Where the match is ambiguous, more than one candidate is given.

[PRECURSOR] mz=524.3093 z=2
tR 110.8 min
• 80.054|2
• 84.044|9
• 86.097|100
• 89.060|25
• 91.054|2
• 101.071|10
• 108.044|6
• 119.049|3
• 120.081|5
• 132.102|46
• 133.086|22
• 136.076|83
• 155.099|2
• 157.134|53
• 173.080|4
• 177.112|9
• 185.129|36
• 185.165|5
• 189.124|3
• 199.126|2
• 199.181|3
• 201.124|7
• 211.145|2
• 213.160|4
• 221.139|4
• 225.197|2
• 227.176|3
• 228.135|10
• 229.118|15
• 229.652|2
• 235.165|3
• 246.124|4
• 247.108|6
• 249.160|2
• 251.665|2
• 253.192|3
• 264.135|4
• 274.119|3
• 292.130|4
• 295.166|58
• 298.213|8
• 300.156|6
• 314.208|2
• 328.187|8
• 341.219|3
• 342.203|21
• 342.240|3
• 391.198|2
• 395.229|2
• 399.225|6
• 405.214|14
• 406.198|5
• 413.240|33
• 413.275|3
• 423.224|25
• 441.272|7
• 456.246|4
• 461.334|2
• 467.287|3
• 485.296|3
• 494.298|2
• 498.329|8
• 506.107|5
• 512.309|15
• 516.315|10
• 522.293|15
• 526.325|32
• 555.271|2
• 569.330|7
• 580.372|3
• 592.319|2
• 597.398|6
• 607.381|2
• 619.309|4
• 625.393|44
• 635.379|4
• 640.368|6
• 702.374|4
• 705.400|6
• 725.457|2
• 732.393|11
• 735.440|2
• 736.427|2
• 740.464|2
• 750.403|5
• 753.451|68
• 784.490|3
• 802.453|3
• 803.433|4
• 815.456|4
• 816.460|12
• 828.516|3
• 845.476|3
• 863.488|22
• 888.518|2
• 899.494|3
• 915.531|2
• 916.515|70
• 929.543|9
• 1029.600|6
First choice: AILDLVQYL
Estimated confidence: 99%
Mods: none
Molecular formula: C50H82N10O14
Monoisotopic mass: 1046.6012 Da
Matched intensity: 77%
Source protein: Glutamate receptor ionotropic, kainate 3 (GRIK3, Q13003)
Location: 162-170
Species: Homo sapiens
Order not fixed by the main ion series: A1-I2
Ions assigned:
84.044 → imm Q-NH3
86.097 → imm L/I
101.071 → imm Q
132.102 → y1
136.076 → imm Y
157.134 → a2
185.129 → b2
185.165 → LV-CO internal
199.181 → IL-CO internal
201.124 → LD-CO internal
213.160 → LV internal
227.176 → IL internal
228.135 → VQ internal
229.118 → LD internal
264.135 → QY-CO internal
292.130 → QY internal
295.166 → y2
298.213 → b3
328.187 → DLV internal
341.219 → LVQ internal
342.203 → ILD internal
391.198 → VQY internal
395.229 → b4-H2O
405.214 → y3-H2O
406.198 → y3-NH3
413.240 → b4
423.224 → y3
441.272 → LDLV internal
456.246 → DLVQ internal
498.329 → a5
522.293 → y4
526.325 → b5
597.398 → a6
607.381 → b6-H2O
625.393 → b6
635.379 → y5
725.457 → a7
732.393 → y6-H2O
735.440 → b7-H2O
736.427 → b7-NH3
750.403 → y6
753.451 → b7
845.476 → y7-H2O
863.488 → y7
888.518 → a8
899.494 → b8-NH3
916.515 → b8

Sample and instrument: The sample was obtained from Homo sapiens. Conditions of this sample: run type: fraction series; strain: SK-N-MC expressing HLA-A*02:01; material: cells; health: Ewing sarcoma; treatment: untreated; extract: HLA class I peptides (bb7.2 immunoprecipitation); fraction: 2. No digest: the peptides were measured without adding a protease. Instrument of acquisition: Orbitrap Fusion.